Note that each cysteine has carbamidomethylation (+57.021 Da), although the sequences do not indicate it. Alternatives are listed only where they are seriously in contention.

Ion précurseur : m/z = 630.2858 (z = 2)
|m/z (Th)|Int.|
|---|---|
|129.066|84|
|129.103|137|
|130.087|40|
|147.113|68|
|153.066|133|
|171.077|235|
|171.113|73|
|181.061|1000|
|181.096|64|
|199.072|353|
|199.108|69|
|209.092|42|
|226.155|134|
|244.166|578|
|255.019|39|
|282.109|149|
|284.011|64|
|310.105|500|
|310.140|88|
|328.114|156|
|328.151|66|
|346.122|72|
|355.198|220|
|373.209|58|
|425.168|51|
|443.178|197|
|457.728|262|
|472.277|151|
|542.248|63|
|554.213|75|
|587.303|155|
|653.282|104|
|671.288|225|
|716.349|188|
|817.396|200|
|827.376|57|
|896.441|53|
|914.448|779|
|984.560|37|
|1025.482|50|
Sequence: [Acetyl]-SSEPTEDVEPK (99%)
Modified residues: acetylation on the N-terminus
Monoisotopic mass: 1258.5565 Da
Precursor mass error: +0.4 ppm
Cleavages seen: 8 of 10
Organism: Homo sapiens
Measured neutral mass: 1258.557 Da
Ions assigned: y1-H2O = 129.103 | y1-NH3 = 130.087 | y1 = 147.113 | int(PT-CO) = 171.113 | int(PT-H2O) = 181.096 | b2-H2O = 199.072 | int(PT) = 199.108 | y2-H2O = 226.155 | y2 = 244.166 | int(EPT-H2O) = 310.140 | b3-H2O = 328.114 | int(EPT) = 328.151 | b3 = 346.122 | y3-H2O = 355.198 | y3 = 373.209 | b4-H2O = 425.168 | b4 = 443.178 | y8++ = 457.728 | y4 = 472.277 | int(PTEDV) = 542.248 | y5 = 587.303 | int(PTEDVE) = 671.288 | y6 = 716.349 | y7 = 817.396 | y8-H2O = 896.441 | y8 = 914.448 | y9-H2O = 1025.482

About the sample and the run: The material is from Homo sapiens. The proteins were cleaved with trypsin. Fragmentation = HCD.